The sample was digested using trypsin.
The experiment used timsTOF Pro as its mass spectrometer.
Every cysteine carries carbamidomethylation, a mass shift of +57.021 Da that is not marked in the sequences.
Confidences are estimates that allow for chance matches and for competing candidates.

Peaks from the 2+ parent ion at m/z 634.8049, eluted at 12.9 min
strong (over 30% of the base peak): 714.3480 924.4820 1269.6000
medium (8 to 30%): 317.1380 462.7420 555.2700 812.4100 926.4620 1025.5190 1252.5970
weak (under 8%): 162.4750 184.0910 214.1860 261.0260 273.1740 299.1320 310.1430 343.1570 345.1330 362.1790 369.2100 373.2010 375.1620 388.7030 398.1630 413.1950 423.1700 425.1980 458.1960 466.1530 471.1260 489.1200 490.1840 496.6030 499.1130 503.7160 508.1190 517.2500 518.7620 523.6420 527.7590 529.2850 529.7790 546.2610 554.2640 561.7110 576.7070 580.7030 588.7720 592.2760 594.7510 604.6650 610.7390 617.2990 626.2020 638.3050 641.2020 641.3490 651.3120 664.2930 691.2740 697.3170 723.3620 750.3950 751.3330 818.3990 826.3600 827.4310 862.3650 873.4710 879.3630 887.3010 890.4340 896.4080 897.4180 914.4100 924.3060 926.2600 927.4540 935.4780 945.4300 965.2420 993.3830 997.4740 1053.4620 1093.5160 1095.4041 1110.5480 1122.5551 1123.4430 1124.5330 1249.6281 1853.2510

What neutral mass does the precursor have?
The neutral mass is 1267.595 Da, from (m/z − 1.00728) × 2.

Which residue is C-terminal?
Arginine [R].

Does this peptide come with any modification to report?
No.

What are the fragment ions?
546.2610: y5
617.2990: y6
714.3480: y7
827.4310: y8
924.4820: y9
462.7420: y9^2
1110.5480: y11
345.1330: b4
555.2700: b6
723.3620: b8
697.3170: y7-NH3
1093.5160: y11-NH3
890.4340: b10-H2O

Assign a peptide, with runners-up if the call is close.
SAGEPLPANAADR (prob. 0.99)

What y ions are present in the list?
y5, y6, y7, y8, y9 and y11.

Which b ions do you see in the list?
b4, b6 and b8.